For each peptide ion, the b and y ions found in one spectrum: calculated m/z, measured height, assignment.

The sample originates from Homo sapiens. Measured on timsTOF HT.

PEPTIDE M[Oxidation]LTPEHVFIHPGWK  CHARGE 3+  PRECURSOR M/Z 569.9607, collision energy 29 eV
-----
{673.854, 100} y11^2
{724.378, 93} y12^2
{487.266, 76} y4
{884.478, 64} y7
{560.806, 42} y9^2
{624.325, 33} y5
{983.546, 32} y8
{737.409, 30} y6
{588.270, 25} b5
{362.174, 22} b3
{780.920, 22} y13^2
{261.127, 20} b2
{363.168, 18} b6^2
{486.236, 14} b8^2
{369.208, 14} y6^2
{542.778, 14} b9^2
{412.702, 13} b7^2
{492.277, 12} y8^2
{390.214, 11} y3
{312.666, 10} y5^2
{725.329, 10} b6
{1120.605, 8} y9
{1221.609, 8} b10
{971.466, 8} b8
{442.742, 8} y7^2
{688.345, 8} b12^2
{1084.550, 7} b9
{611.308, 7} b10^2
{659.834, 7} b11^2
{625.327, 6} y10^2
{333.192, 6} y2
{781.385, 4} b13^2
{1249.648, 4} y10
{1346.700, 4} y11
{824.397, 3} b7
-----

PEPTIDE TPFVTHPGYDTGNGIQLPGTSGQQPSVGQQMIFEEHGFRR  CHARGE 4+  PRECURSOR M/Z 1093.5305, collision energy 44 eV
-----
{899.942, 100} b17^2
{1087.532, 60} y18^2
{843.400, 57} b16^2
{1287.119, 53} y23^2
{1159.558, 52} y20^2
{445.245, 50} b4
{779.370, 50} b15^2
{683.351, 45} b6
{1238.593, 41} y22^2
{694.318, 40} b13^2
{546.292, 35} b5
{959.473, 35} y16^2
{722.828, 33} b14^2
{837.425, 28} b8
{910.947, 24} y15^2
-----

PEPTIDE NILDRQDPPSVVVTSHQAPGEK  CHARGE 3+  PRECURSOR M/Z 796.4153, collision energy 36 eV
-----
{501.267, 100} y5
{430.230, 99} y4
{766.907, 96} y15^2
{667.857, 68} b12^2
{618.323, 64} b11^2
{427.212, 63} y8^2
{979.508, 63} b18^2
{629.325, 62} y6
{740.405, 60} b6
{855.432, 59} b7
{626.338, 57} y12^2
{527.270, 57} y10^2
{568.788, 57} b10^2
{954.464, 51} y9
{383.696, 50} y7^2
{718.381, 46} y14^2
{333.177, 45} y3
{428.220, 43} b7^2
{879.960, 43} b16^2
{1024.014, 43} y19^2
{943.990, 41} b17^2
{766.384, 39} y7
{1251.669, 35} y12
{767.915, 35} b14^2
{1121.067, 35} b21^2
{1152.601, 35} y11
{1235.638, 32} b11
{1053.532, 30} y10
{853.416, 28} y8
{1435.754, 28} y14
{952.485, 28} b8
{1056.545, 25} b20^2
{576.804, 25} y11^2
{476.746, 24} b8^2
{477.736, 21} y9^2
-----